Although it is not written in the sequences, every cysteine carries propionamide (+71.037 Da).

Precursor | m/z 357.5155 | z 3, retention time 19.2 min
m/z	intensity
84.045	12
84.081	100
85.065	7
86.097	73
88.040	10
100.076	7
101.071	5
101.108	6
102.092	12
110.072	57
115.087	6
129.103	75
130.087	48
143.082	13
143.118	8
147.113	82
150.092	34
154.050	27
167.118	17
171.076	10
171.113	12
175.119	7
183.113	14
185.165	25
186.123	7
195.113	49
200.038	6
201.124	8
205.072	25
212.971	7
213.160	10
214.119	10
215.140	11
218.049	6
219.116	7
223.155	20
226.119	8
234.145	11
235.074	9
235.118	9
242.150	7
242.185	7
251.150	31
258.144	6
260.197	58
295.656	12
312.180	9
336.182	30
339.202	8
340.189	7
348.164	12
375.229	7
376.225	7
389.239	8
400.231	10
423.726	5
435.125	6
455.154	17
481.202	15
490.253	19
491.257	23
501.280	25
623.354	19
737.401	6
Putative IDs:
- SM[Oxidation]VNPHIQ[Deamidated]K: very strong
Molecular formula: C45H75N13O15S
Precursor mass error: +1.9 ppm
Bonds covered: 5 of 8
Protein: CDGSH iron-sulfur domain-containing protein 1 (CISD1, Q3ZBU2)
Protein positions: 41-49
Stretches of unproven order: S1-M2, P5-H6, I7-Q8
Assignments: 84.081 Imm-K-NH3; 86.097 Imm-L/I; 101.108 Imm-K; 110.072 Imm-H; 129.103 y1-H2O; 130.087 y1-NH3; 147.113 y1; 171.076 b2-CH4SO; 235.074 b2; 258.144 y2-H2O; 312.180 y5++; 336.182 prec-CH4SO+++; 389.239 y3; 623.354 y5; 737.401 y6

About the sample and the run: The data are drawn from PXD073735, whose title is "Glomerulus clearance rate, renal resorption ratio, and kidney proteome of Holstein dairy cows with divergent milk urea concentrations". The sample was taken from Bos taurus. Sample conditions: strain: German Holstein; material: kidney cortex and medulla; medium: total mixed ration, 15% crude protein. The enzyme used for digestion was trypsin. Data were collected on Q Exactive HF.